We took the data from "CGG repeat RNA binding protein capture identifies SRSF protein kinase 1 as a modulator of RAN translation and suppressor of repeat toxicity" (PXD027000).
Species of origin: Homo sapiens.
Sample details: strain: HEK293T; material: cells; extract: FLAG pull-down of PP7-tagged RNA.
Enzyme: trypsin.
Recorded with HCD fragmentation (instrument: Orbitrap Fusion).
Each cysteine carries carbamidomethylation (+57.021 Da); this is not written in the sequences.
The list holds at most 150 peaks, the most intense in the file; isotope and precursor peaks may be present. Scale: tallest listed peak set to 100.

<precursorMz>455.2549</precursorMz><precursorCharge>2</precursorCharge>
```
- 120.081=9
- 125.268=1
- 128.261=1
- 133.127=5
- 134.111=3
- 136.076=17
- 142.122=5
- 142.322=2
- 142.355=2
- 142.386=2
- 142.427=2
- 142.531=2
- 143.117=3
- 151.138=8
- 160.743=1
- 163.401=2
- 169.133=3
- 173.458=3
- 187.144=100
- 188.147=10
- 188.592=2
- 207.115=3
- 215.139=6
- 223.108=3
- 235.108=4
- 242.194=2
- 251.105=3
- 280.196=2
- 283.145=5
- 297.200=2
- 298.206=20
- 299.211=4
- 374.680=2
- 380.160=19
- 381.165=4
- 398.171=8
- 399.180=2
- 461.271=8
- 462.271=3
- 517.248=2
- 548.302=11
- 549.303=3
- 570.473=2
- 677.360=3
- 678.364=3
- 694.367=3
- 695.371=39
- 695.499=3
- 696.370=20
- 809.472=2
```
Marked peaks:
- 151.138: y1+ +K(+4.03)
- 298.206: y2+ +F
- 461.271: y3+ +Y
- 548.302: y4+ +S
- 695.371: y5+ +F
- 215.139: b2+ +TI
- 133.127: y1-H2O+
- 134.111: y1-NH3+
- 280.196: y2-H2O+
- 677.360: y5-H2O+
- 187.144: a2+
- 207.115: int. FS-CO
- 235.108: int. FS
- 380.160: int. FSY-H2O
- 398.171: int. FSY
- 120.081: imm F
- 136.076: imm Y
- 188.147: a2+ isotope
- 299.211: y2+ isotope
- 381.165: int. FSY-H2O isotope
- 462.271: y3+ isotope
- 549.303: y4+ isotope
- 696.370: y5+ isotope
Suggested sequence: TIFSYFK(+4.03) (99%)
Error: +0.8 ppm | Intensity explained: 83% | Bond coverage: 5 of 6 | Source protein: Probable ATP-dependent RNA helicase DDX41 (DDX41, Q9UJV9) | Neutral mass: 908.495 Da | Order not fixed by the main ion series: T1-I2